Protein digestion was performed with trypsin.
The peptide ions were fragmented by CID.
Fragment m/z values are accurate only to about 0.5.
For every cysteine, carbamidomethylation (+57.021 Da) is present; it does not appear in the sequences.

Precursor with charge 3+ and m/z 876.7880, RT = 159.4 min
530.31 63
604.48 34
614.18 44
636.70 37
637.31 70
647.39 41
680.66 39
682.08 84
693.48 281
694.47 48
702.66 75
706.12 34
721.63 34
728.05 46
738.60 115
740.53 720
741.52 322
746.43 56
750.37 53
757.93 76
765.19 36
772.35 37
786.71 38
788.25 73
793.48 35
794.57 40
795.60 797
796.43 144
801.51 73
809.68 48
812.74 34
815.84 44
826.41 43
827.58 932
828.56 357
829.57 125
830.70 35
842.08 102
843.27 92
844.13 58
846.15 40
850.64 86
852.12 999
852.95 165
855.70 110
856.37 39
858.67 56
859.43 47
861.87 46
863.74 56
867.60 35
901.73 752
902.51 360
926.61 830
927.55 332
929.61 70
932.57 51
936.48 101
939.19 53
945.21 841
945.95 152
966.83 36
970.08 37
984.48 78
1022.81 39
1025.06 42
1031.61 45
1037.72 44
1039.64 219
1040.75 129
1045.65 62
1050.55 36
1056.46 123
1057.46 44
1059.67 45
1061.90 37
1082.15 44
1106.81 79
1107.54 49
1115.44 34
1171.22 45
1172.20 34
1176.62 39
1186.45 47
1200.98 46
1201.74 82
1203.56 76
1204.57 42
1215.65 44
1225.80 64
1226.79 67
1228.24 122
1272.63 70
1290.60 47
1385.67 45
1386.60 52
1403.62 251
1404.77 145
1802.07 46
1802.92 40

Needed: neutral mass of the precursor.
Mass (neutral) 2627.342 Da, computed as (m/z − 1.00728) × 3.

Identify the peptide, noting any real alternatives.
1. NLPQDCDNVFSIWLVSPLLELR (0.99)

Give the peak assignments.
530.31: y4; 740.53: y6; 827.58: y7; 926.61: y8; 1039.64: y9; 1225.80: y10; 1056.46: b9; 1203.56: b10; 1290.60: b11; 1403.62: b12; 795.60: b13²⁺; 852.12: b14²⁺; 901.73: b15²⁺; 945.21: b16²⁺; 1171.22: b20²⁺; 1385.67: b12-H2O; 693.48: b12-H2O²⁺; 741.52: y6 M+1; 828.56: y7 M+1; 927.55: y8 M+1; 1040.75: y9 M+1; 1057.46: b9 M+1; 1204.57: b10 M+1; 1404.77: b12 M+1

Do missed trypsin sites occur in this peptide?
None present.

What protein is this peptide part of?
FERM domain-containing protein 8 (CGI_10013978, K1QL55), residues 66 to 87; number of other genes with the same peptide: 2.